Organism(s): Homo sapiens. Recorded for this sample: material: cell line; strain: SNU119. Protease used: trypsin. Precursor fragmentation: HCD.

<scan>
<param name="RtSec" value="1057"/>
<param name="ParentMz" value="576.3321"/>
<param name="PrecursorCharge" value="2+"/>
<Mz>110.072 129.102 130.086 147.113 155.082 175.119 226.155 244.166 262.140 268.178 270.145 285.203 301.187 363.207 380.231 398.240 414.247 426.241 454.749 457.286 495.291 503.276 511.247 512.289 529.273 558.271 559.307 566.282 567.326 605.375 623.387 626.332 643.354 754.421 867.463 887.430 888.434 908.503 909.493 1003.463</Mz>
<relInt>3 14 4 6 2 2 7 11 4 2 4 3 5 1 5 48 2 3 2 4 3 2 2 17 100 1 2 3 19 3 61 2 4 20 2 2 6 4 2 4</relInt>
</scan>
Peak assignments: {"y1 +K": 147.11, "y2 +P": 244.17, "y3 +G": 301.19, "y4 +P": 398.24, "y6 +PK": 623.39, "y8 +ED": 867.46, "y9^2 +R": 512.29, "b2 +KR": 285.20, "b3 +E": 414.25, "b4 +D": 529.27, "b5 +P": 626.33, "b6 +K": 754.42, "b7^2 +P": 426.24, "b8 +G": 908.50, "b8^2": 454.75, "b9^2 +P": 503.28, "y1-H2O": 129.10, "y1-NH3": 130.09, "y2-H2O": 226.16, "y4-H2O": 380.23, "b2-NH3": 268.18, "prec-H2O^2": 567.33, "int PG": 155.08}
Rank 1: KREDPKPGPK
How sure: very high
Calculated monoisotopic mass: 1150.6459 Da
Precursor error: +3.3 ppm
Organism: Homo sapiens